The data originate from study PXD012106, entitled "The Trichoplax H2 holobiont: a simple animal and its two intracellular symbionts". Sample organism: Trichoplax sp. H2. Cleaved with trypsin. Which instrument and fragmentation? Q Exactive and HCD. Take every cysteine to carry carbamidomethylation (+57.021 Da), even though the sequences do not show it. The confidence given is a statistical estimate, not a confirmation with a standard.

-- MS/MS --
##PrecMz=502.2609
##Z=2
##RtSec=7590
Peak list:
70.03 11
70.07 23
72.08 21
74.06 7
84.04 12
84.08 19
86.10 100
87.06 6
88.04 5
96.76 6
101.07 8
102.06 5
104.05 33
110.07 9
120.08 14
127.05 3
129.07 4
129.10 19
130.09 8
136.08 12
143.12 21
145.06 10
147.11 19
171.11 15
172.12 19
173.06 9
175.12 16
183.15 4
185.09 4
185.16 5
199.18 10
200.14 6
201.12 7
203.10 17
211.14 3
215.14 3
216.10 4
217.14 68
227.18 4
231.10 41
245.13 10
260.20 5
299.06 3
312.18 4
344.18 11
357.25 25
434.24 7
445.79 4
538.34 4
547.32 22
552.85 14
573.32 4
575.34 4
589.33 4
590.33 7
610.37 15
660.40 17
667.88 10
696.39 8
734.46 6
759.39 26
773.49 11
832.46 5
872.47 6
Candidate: MLGETDPLK
Probability: 99%
Theoretical neutral mass: 1002.5056 Da
Explained intensity: 47%
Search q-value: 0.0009
Protein: Nucleoside diphosphate kinase (TRIADDRAFT_49508, B3S5J6)
Order taken from the database: G3-E4, T5-D6
Fragment annotation: imm L/I = 86.10, a2 = 217.14, imm M = 104.05, y7 = 759.39, y3 = 357.25, imm P = 70.07, y1-H2O = 129.10, imm K-NH3 = 84.08, y1 = 147.11, imm E-H2O = 84.04, b2 = 245.13, y1-NH3 = 130.09, imm T = 74.06, y8 = 872.47, imm D = 88.04, y2 = 260.20, imm E = 102.06, y5 = 573.32
Likely interfering peptide: TEIIISATR (2+, m/z 502.29): y1 = 175.12, b2 = 231.10, b3 = 344.18, y4 = 434.24, y5 = 547.32, y6 = 660.40, y7 = 773.49